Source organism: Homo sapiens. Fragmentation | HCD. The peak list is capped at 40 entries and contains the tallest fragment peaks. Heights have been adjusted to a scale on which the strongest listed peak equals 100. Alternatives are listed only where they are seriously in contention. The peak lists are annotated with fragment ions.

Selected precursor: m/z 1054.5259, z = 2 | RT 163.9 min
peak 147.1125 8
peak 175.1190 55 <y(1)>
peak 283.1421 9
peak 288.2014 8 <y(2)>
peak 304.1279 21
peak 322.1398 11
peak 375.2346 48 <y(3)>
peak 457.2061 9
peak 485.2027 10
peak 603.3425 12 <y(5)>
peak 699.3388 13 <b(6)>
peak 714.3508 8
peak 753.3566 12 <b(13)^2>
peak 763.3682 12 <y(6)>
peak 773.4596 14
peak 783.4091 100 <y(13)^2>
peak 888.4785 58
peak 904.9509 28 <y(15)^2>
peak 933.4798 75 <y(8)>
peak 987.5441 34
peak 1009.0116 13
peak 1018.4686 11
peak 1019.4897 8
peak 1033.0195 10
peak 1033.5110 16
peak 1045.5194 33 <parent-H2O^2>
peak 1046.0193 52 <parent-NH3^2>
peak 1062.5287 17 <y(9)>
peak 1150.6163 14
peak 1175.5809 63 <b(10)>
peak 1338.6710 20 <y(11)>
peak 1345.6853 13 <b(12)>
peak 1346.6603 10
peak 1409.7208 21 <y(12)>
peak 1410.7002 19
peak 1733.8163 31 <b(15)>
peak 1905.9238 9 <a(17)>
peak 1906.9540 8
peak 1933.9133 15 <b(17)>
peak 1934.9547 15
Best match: VAEQDRAYLEGLC[Carbamidomethyl]VESLR (confidence 99%)
Mods: carbamidomethylation on C13; Molecular formula: C89H146N26O31S; Mass error: +0.2 ppm; Bond coverage: 11 of 17